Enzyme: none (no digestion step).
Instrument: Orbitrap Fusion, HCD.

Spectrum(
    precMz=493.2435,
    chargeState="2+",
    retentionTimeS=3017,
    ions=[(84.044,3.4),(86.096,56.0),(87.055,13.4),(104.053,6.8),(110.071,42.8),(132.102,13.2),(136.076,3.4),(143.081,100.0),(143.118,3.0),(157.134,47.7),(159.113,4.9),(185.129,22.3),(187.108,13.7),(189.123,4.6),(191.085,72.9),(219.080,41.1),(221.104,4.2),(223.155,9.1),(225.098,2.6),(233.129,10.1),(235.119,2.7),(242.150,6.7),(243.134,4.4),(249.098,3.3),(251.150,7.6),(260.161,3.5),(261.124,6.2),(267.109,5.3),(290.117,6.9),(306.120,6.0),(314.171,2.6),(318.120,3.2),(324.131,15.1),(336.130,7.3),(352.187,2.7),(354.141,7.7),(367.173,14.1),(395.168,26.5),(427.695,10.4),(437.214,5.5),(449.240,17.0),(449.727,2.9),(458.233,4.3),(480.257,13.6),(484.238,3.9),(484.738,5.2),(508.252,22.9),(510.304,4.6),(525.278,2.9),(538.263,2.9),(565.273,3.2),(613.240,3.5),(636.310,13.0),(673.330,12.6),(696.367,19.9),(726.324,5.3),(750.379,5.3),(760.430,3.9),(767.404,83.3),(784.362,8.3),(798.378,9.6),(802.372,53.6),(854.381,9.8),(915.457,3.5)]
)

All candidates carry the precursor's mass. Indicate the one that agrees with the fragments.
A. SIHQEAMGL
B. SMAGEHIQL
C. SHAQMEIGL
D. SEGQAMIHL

Candidate B, SMAGEHIQL. In terms of matched b and y ions, the counts are 5 for A, 12 for B, 6 for C and 4 for D.

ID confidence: 0.99
Ions assigned: [(84.044, "E-H2O immonium"), (86.096, "L/I immonium"), (104.053, "M immonium"), (110.071, "H immonium"), (132.102, "y1"), (191.085, "a2"), (219.080, "b2"), (223.155, "internal HI-CO"), (242.150, "y2-H2O"), (243.134, "y2-NH3"), (249.098, "internal EH-H2O"), (251.150, "internal HI"), (260.161, "y2"), (267.109, "internal EH"), (290.117, "b3"), (306.120, "internal GEH-H2O"), (324.131, "internal GEH"), (395.168, "internal AGEH"), (427.695, "b8(2+)"), (437.214, "internal GEHI"), (449.727, "y8(2+)"), (484.238, "parent-H2O(2+)"), (508.252, "internal EHIQ"), (510.304, "y4"), (613.240, "b6"), (696.367, "y6"), (726.324, "b7"), (750.379, "y7-NH3"), (767.404, "y7"), (854.381, "b8")]
Probably mixed in: ALESHPYGL (2+, m/z 493.75): b2 185.129, y2 189.123, b3 314.171, y3 352.187, y4 449.240, b5 538.263, y6 673.330, b7 798.378, y7 802.372, y8 915.457